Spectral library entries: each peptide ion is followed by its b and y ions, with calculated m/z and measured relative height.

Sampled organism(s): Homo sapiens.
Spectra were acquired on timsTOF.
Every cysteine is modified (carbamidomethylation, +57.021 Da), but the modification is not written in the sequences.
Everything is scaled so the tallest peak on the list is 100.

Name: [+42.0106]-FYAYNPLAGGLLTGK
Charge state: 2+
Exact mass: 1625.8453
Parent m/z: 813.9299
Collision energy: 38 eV
305.182/26.27 "y3"
353.150/100.00 "b2"
424.187/36.52 "b3"
531.350/16.38 "y5"
587.250/31.40 "b4"
645.393/37.89 "y7"
701.293/11.94 "b5"
716.430/34.81 "y8"
829.514/24.23 "y9"
911.430/17.07 "b7"
926.567/36.18 "y10"
982.467/15.70 "b8"
1039.488/17.75 "b9"
1040.610/31.05 "y11"
1096.510/12.62 "b10"
1203.673/12.29 "y12"
1209.594/17.41 "b11"
1274.710/29.69 "y13"
1437.774/11.94 "y14"
$$$$

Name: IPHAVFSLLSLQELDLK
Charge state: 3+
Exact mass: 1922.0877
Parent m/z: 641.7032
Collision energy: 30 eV
348.203/42.85 "b3"
373.208/39.28 "y6^2"
375.224/19.90 "y3"
376.708/53.08 "b7^2"
419.240/40.31 "b4"
429.750/72.46 "y7^2"
433.250/55.08 "b8^2"
473.266/54.59 "y8^2"
488.308/20.92 "y4"
489.792/73.97 "b9^2"
518.309/19.90 "b5"
529.808/97.46 "y9^2"
586.350/75.00 "y10^2"
617.350/85.21 "y5"
653.880/37.26 "b12^2"
665.377/17.35 "b6"
718.401/23.97 "b13^2"
745.409/100.00 "y6"
752.409/40.31 "b7"
858.493/51.03 "y7"
865.493/61.23 "b8"
945.525/57.67 "y8"
978.577/28.56 "b9"
1058.609/46.95 "y9"
1065.609/43.36 "b10"
$$$$

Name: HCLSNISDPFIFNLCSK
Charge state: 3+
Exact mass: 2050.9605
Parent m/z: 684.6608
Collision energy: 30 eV
298.097/47.14 "b2"
363.174/38.09 "b6^2"
394.175/33.81 "y3"
411.181/49.51 "b3"
498.213/45.70 "b4"
507.260/89.06 "y4"
512.729/49.51 "b9^2"
563.292/65.23 "y9^2"
612.256/50.00 "b5"
620.805/20.00 "y10^2"
621.302/43.80 "y5"
642.806/50.98 "b11^2"
716.340/56.69 "b12^2"
725.340/32.86 "b6"
768.371/83.35 "y6"
812.372/29.52 "b7"
829.903/28.56 "b14^2"
881.455/18.09 "y7"
927.399/100.00 "b8"
1024.452/16.66 "b9"
1028.523/24.76 "y8"
1125.576/54.79 "y9"
1171.520/14.28 "b10"
1240.603/13.81 "y10"
1284.604/20.47 "b11"
1327.635/15.23 "y11"
$$$$

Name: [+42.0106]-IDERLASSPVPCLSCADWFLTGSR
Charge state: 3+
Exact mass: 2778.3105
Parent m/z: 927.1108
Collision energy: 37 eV
556.273/55.22 "b4"
864.408/100.00 "b15^2"
1020.469/82.28 "y18^2"
1055.988/67.72 "y19^2"
1112.530/72.90 "y20^2"
1259.591/80.22 "b22^2"
$$$$

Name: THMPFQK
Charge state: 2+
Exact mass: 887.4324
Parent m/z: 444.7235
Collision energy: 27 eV
239.114/30.35 "b2"
275.171/23.79 "y2"
370.154/18.27 "b3"
422.240/26.56 "y3"
467.207/53.12 "b4"
519.293/100.00 "y4"
614.276/28.96 "b5"
650.333/35.86 "y5"
742.334/26.20 "b6"
787.392/16.21 "y6"
$$$$

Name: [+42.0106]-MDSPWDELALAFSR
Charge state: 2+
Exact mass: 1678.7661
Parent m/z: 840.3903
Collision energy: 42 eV
262.151/45.00 "y2"
289.085/71.09 "b2"
376.117/54.44 "b3"
409.219/50.00 "y3"
473.170/22.78 "b4"
480.257/21.67 "y4"
593.341/100.00 "y5"
659.249/45.00 "b5"
664.378/33.33 "y6"
774.276/20.56 "b6"
777.462/35.01 "y7"
903.319/31.10 "b7"
906.504/26.12 "y8"
1016.403/17.77 "b8"
1021.531/91.65 "y9"
1087.440/50.54 "b9"
1207.611/18.88 "y10"
1304.663/23.33 "y11"
1391.695/37.23 "y12"
$$$$

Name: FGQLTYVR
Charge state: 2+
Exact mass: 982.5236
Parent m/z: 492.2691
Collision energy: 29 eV
205.097/7.68 "b2"
274.187/7.07 "y2"
333.156/39.87 "b3"
437.251/19.51 "y3"
446.240/13.29 "b4"
538.298/100.00 "y4"
547.287/12.44 "b5"
651.382/98.05 "y5"
779.441/32.20 "y6"
836.462/54.00 "y7"
$$$$

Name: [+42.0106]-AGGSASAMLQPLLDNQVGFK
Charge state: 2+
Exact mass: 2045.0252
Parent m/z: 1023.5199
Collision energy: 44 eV
450.271/100.00 "y4"
473.199/81.15 "b6"
544.236/61.33 "b7"
675.277/61.33 "b8"
788.361/94.34 "b9"
807.400/49.05 "y7"
916.419/34.91 "b10"
920.484/53.76 "y8"
1126.556/39.62 "b12"
1130.620/54.74 "y10"
1258.679/38.67 "y11"
1354.667/34.91 "b14"
1371.763/72.66 "y12"
$$$$

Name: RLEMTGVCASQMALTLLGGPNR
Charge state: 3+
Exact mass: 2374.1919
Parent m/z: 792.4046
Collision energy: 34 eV
386.215/57.23 "y3"
443.236/100.00 "y4"
474.225/71.09 "b8^2"
500.258/73.34 "y5"
509.744/60.01 "b9^2"
613.342/90.58 "y6"
617.289/41.11 "b11^2"
682.810/33.33 "b12^2"
718.328/37.23 "b13^2"
726.426/15.55 "y7"
774.870/47.22 "b14^2"
787.413/47.78 "b7"
825.394/47.22 "b15^2"
827.473/47.22 "y8"
872.945/75.54 "y17^2"
938.478/61.67 "b17^2"
940.557/22.78 "y9"
947.444/59.42 "b8"
966.989/43.33 "b18^2"
1011.595/34.45 "y10"
1018.481/35.01 "b9"
1053.511/39.45 "y20^2"
1105.513/57.76 "b10"
1142.635/24.44 "y11"
1233.571/78.91 "b11"
$$$$

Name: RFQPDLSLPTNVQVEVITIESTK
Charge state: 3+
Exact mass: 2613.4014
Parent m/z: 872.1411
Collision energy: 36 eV
335.193/26.10 "y3"
432.235/29.96 "b3"
464.235/34.30 "y4"
510.285/16.43 "y9^2"
527.788/48.80 "b9^2"
559.819/59.42 "y10^2"
577.319/22.22 "y5"
578.311/69.58 "b10^2"
623.848/27.05 "y11^2"
635.333/42.50 "b11^2"
644.315/65.72 "b5"
673.382/71.48 "y12^2"
678.367/73.93 "y6"
684.867/64.75 "b12^2"
730.404/34.79 "y13^2"
748.896/53.12 "b13^2"
757.399/31.40 "b6"
791.451/29.96 "y7"
798.431/54.59 "b14^2"
829.454/60.40 "y15^2"
844.431/42.99 "b7"
862.952/43.48 "b15^2"
885.996/52.20 "y16^2"
890.519/100.00 "y8"
912.486/19.81 "b16^2"
929.512/28.03 "y17^2"
957.515/34.30 "b8"
969.028/17.87 "b17^2"
986.054/56.98 "y18^2"
1019.552/34.30 "b18^2"
1019.562/20.78 "y9"
1043.568/56.98 "y19^2"
1118.630/28.98 "y10"
1155.616/28.98 "b10"
1184.131/33.81 "b21^2"
1246.689/28.98 "y11"
1269.659/27.05 "b11"
1345.757/14.98 "y12"
1368.727/21.25 "b12"
1459.800/24.16 "y13"
$$$$

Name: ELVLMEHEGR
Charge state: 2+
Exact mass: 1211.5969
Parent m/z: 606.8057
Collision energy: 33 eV
243.134/27.91 "b2"
342.202/50.83 "b3"
455.286/100.00 "b4"
586.327/41.67 "b5"
715.370/13.75 "b6"
758.325/35.01 "y6"
871.409/53.32 "y7"
970.477/65.43 "y8"
981.471/27.49 "b8"
1083.562/18.33 "y9"
$$$$

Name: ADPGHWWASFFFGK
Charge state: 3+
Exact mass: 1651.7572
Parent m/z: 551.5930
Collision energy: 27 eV
498.271/28.39 "y4"
656.817/25.42 "y10^2"
732.372/29.25 "y6"
733.854/100.00 "y12^2"
803.409/28.39 "y7"
989.488/39.82 "y8"
1175.567/28.39 "y9"
$$$$

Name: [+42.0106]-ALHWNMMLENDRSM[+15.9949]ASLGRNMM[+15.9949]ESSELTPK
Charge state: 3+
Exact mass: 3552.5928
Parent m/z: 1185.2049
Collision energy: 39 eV
1000.958/86.82 "y18^2"
1037.482/96.88 "y9"
1136.525/100.00 "y20^2"
1193.543/72.07 "y21^2"
1193.546/51.17 "b20^2"
1595.708/37.99 "y27^2"
$$$$